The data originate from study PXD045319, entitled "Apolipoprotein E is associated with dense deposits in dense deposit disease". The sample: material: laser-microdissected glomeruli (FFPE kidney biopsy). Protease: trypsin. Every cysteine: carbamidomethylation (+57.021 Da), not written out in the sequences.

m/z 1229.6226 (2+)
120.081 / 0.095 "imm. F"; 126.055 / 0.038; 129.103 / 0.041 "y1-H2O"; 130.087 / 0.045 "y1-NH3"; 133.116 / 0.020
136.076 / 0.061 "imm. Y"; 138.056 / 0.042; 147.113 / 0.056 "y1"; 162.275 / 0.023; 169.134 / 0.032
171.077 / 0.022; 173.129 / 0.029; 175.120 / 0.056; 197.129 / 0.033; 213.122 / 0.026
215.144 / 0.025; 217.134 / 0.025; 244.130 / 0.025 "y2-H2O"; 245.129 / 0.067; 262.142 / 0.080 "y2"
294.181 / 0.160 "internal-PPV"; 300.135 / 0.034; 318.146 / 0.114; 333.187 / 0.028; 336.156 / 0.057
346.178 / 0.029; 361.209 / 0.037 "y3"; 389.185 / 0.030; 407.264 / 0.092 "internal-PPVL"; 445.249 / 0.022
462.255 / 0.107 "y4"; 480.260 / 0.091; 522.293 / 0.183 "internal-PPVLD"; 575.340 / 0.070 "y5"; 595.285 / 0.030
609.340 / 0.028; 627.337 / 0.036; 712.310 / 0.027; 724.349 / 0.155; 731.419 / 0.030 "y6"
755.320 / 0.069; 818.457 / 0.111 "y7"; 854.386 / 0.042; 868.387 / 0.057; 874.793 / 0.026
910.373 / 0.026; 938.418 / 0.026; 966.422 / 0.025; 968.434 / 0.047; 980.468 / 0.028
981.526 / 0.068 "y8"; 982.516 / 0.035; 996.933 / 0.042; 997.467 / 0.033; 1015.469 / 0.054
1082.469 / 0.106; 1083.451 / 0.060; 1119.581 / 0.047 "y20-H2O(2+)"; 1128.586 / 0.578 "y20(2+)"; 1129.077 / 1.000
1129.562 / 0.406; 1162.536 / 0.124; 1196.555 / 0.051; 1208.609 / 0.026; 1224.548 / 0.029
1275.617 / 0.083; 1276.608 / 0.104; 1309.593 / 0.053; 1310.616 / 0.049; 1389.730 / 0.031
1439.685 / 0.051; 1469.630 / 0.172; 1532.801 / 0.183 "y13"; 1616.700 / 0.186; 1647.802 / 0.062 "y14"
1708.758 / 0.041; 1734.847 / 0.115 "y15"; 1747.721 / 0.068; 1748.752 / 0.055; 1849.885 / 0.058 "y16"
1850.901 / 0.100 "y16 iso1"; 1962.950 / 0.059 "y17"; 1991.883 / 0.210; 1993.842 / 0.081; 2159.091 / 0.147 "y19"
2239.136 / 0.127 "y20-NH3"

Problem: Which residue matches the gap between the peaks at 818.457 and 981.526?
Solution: The step is 163.069; tyrosine (Y) has residue mass 163.063 and matches it.

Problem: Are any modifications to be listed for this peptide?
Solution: Yes. Mods: formylation on K17.

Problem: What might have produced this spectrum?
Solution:
#1 TTPPVLDSDGSFFLYSK[Formyl]LTVDK [probable, 90%]